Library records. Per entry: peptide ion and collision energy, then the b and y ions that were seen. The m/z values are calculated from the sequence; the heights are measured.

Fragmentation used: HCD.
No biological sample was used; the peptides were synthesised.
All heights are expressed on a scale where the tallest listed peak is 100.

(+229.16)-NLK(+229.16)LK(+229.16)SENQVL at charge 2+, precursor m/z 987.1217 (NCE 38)
231.170,8 = y2
344.213,24 = b1
457.297,12 = b2
642.952,28 = b5++
686.468,12 = b6++
750.990,32 = b7++
808.011,60 = b8++
814.555,32 = b3
815.519,8 = y10++
872.040,100 = b9++
921.574,36 = b10++
927.639,16 = b4
1046.604,8 = y7
1159.688,8 = y8
1516.946,4 = y9

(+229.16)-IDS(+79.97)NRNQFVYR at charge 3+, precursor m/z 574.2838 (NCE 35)
175.119,100 = y1
338.182,28 = y2
343.254,21 = b1
437.251,26 = y3
458.281,40 = b2
491.764,6 = y7++
505.237,3 = b6++
548.786,73 = y8++
569.266,9 = b7++
584.319,38 = y4
712.378,16 = y5
826.421,26 = y6

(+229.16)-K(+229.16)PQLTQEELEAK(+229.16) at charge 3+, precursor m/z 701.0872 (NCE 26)
294.218,15 = b1++
345.223,1 = y4++
376.276,22 = y1
406.773,8 = b3++
447.313,49 = y2
463.315,25 = b4++
513.839,31 = b5++
538.295,2 = y7++
576.355,58 = y3
577.869,40 = b6++
587.428,28 = b1
642.390,62 = b7++
689.440,42 = y4
706.911,100 = b8++
757.917,21 = y11++
763.453,70 = b9++
812.539,3 = b3
818.482,29 = y5
827.974,65 = b10++
863.493,25 = b11++
925.624,6 = b4
947.525,24 = y6
1026.671,6 = b5
1075.583,12 = y7
1154.730,2 = b6
1176.631,11 = y8
1283.772,2 = b7
1289.715,3 = y9
1412.815,2 = b8
1514.826,8 = y11

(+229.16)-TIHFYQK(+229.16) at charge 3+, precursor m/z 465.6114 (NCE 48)
291.184,6 = b3++
331.218,100 = b1
376.276,30 = y1
444.302,82 = b2
504.334,13 = y2
581.361,12 = b3
667.398,5 = y3

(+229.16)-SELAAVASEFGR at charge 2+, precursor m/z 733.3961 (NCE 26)
175.119,56 = y1
232.140,7 = y2
317.202,35 = b1
379.209,94 = y3
446.245,87 = b2
508.251,8 = y4
559.329,55 = b3
595.283,15 = y5
630.366,65 = b4
666.321,36 = y6
701.403,100 = b5

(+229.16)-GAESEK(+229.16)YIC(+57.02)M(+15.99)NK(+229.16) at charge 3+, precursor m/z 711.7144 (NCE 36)
287.192,18 = b1
358.229,18 = b2
376.276,35 = y1
399.196,3 = y4++
487.271,40 = b3
490.319,35 = y2
530.806,61 = b6++
574.303,10 = b4
612.337,100 = b7++
637.354,8 = y3
668.879,86 = b8++
703.346,33 = b5
715.899,7 = y7++
748.895,40 = b9++
780.420,2 = y8++
797.385,16 = y4
822.412,2 = b10++
823.936,8 = y9++
879.434,10 = b11++
888.457,9 = y10++
910.469,8 = y5
923.976,2 = y11++
1060.604,7 = b6
1073.532,3 = y6
1223.667,8 = b7
1336.751,7 = b8
1496.782,2 = b9

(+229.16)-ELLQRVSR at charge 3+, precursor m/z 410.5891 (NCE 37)
175.119,32 = y1
259.164,4 = y4++
262.151,17 = y2
323.193,5 = y5++
359.213,81 = b1
361.219,34 = y3
379.735,5 = y6++
435.274,15 = b5++
436.277,33 = y7++
472.297,100 = b2
484.808,3 = b6++
585.381,32 = b3
645.379,2 = y5
713.440,7 = b4
758.463,2 = y6

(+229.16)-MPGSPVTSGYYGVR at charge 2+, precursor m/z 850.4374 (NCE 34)
175.119,12 = y1
274.187,1 = y2
331.209,3 = y3
361.211,93 = b1
458.263,1 = b2
494.272,2 = y4
515.285,4 = b3
549.783,3 = y10++
602.317,13 = b4
670.336,6 = y13++
714.357,4 = y6
798.438,5 = b6
801.389,5 = y7
899.486,1 = b7
902.437,9 = y8
986.518,2 = b8
1001.505,3 = y9
1043.539,6 = b9
1098.558,21 = y10
1185.590,4 = y11
1206.603,5 = b10
1242.611,6 = y12
1339.664,100 = y13
1369.666,2 = b11
1426.687,2 = b12
1525.756,2 = b13

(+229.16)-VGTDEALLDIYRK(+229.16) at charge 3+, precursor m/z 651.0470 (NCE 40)
329.239,11 = b1
348.224,17 = y3++
376.276,3 = y1
386.260,3 = b2
404.766,100 = y4++
487.308,4 = b3
518.821,5 = y6++
602.335,20 = b4
610.882,4 = y8++
675.403,8 = y9++
731.377,16 = b5
802.414,18 = b6
808.524,7 = y4
811.951,7 = y12++
915.498,11 = b7
923.551,4 = y5
1028.583,4 = b8
1036.635,3 = y6
1143.609,20 = b9